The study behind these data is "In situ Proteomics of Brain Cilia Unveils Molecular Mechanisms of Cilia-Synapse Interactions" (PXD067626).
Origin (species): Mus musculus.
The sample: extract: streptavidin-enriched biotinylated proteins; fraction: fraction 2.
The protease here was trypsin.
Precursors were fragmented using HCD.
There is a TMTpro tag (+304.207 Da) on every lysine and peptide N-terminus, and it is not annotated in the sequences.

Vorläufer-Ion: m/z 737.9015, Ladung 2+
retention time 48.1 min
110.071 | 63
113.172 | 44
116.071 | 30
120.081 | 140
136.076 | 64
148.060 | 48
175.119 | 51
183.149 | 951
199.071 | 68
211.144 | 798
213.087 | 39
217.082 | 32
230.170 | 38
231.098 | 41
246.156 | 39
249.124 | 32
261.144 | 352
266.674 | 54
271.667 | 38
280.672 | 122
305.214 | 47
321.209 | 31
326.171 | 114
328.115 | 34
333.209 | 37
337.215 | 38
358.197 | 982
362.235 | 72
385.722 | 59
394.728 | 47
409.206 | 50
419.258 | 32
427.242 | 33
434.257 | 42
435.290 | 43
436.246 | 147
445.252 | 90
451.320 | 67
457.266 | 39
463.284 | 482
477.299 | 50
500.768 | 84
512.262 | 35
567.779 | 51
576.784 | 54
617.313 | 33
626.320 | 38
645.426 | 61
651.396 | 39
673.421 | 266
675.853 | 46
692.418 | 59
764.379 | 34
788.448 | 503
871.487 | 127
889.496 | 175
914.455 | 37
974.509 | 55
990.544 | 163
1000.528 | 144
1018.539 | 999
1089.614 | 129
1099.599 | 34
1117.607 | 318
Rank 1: GTPLDTEVPLE, 0.99
Chemical formula: C59[13C]7H108N12[15N]2O23; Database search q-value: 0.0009; Residues whose order the peaks leave open: P3-L4
Fragment annotation:
110.071 | 63 <?>
113.172 | 44 <?>
116.071 | 30 <?>
120.081 | 140 <?>
136.076 | 64 <?>
148.060 | 48 <y1>
175.119 | 51 <?>
183.149 | 951 <internal PL-CO>
199.071 | 68 <internal DT-H2O>
211.144 | 798 <internal PL>
213.087 | 39 <internal TE-H2O>
217.082 | 32 <internal DT>
230.170 | 38 <?>
231.098 | 41 <internal TE>
246.156 | 39 <?>
249.124 | 32 <?>
261.144 | 352 <y2>
266.674 | 54 <?>
271.667 | 38 <?>
280.672 | 122 <?>
305.214 | 47 <cleaved tag>
321.209 | 31 <?>
326.171 | 114 <internal PLD>
328.115 | 34 <?>
333.209 | 37 <?>
337.215 | 38 <?>
358.197 | 982 <y3>
362.235 | 72 <b1>
385.722 | 59 <?>
394.728 | 47 <?>
409.206 | 50 <?>
419.258 | 32 <?>
427.242 | 33 <?>
434.257 | 42 <?>
435.290 | 43 <a2>
436.246 | 147 <?>
445.252 | 90 <?>
451.320 | 67 <?>
457.266 | 39 <y4>
463.284 | 482 <b2>
477.299 | 50 <?>
500.768 | 84 <?>
512.262 | 35 <?>
567.779 | 51 <?>
576.784 | 54 <?>
617.313 | 33 <?>
626.320 | 38 <?>
645.426 | 61 <a4>
651.396 | 39 <?>
673.421 | 266 <b4>
675.853 | 46 <?>
692.418 | 59 <?>
764.379 | 34 <?>
788.448 | 503 <b5>
871.487 | 127 <b6-H2O>
889.496 | 175 <b6>
914.455 | 37 <?>
974.509 | 55 <?>
990.544 | 163 <a7>
1000.528 | 144 <b7-H2O>
1018.539 | 999 <b7>
1089.614 | 129 <a8>
1099.599 | 34 <b8-H2O>
1117.607 | 318 <b8>